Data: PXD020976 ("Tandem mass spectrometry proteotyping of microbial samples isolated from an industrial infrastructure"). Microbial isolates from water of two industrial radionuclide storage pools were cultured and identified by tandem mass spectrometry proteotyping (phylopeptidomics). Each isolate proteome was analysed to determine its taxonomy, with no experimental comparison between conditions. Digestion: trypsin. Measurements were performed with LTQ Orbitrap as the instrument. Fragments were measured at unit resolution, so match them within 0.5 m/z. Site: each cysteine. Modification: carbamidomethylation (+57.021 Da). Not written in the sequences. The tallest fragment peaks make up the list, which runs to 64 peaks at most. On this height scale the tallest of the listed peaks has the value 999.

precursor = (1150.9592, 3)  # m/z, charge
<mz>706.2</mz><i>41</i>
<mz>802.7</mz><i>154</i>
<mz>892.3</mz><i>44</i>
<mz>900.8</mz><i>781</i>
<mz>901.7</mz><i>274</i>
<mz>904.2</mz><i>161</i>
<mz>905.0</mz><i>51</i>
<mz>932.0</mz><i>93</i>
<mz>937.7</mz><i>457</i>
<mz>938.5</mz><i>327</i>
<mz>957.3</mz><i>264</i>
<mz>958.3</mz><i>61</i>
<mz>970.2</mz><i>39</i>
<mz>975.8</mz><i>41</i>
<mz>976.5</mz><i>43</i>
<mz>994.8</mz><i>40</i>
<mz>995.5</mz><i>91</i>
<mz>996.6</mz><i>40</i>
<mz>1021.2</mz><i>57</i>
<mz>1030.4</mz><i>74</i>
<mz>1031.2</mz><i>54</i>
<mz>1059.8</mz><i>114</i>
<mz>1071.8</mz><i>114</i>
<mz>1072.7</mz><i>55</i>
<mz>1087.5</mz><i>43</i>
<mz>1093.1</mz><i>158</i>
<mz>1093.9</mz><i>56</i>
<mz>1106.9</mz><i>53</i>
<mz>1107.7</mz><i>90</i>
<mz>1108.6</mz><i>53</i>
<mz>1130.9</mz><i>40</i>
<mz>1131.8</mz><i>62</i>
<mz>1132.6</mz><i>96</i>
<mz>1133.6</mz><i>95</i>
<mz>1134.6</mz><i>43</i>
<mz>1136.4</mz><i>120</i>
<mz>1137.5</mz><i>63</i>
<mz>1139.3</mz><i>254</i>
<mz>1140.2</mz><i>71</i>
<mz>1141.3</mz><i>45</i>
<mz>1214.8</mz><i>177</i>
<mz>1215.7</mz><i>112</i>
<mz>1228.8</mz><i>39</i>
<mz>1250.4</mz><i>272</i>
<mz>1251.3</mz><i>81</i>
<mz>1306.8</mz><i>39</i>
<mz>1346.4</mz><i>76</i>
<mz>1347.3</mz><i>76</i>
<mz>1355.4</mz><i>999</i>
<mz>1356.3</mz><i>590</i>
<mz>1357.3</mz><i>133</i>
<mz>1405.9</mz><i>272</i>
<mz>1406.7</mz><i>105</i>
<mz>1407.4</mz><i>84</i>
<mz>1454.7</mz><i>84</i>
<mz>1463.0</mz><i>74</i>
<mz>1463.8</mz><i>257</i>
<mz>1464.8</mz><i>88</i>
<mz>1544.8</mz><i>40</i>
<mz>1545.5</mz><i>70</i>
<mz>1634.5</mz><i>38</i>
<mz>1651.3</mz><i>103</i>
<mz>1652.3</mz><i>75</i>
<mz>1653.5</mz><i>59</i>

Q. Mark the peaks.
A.
y14 2+	802.7
y16 2+	900.8
y25 3+	904.2
y26 3+	937.7
y17 2+	957.3
y9	995.5
y9 isotope	996.6
y19 2+	1071.8
b31 3+ or y30 3+	1093.1
y22 2+	1214.8
b23 2+	1228.8
y23 2+	1250.4
y24 2+	1306.8
y25 2+	1355.4
y26 2+	1405.9
y27 2+	1463.8
y28 2+	1544.8

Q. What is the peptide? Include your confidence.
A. SSTSYDTPIANTATKIPVPLREIPQSVNVVPR
Est. probability: 99%

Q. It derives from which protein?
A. Metal-pseudopaline receptor CntO (cntO, A0ABN9HYU9, Ralstonia pickettii), residues 46 to 77 (not unique: other genes encoding it, 3).

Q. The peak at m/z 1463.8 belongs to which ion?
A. The annotation at m/z 1463.8 is y27 2+, which stands for the last 27 residues (DTPIANTATKIPVPLREIPQSVNVVPR), charge 2+.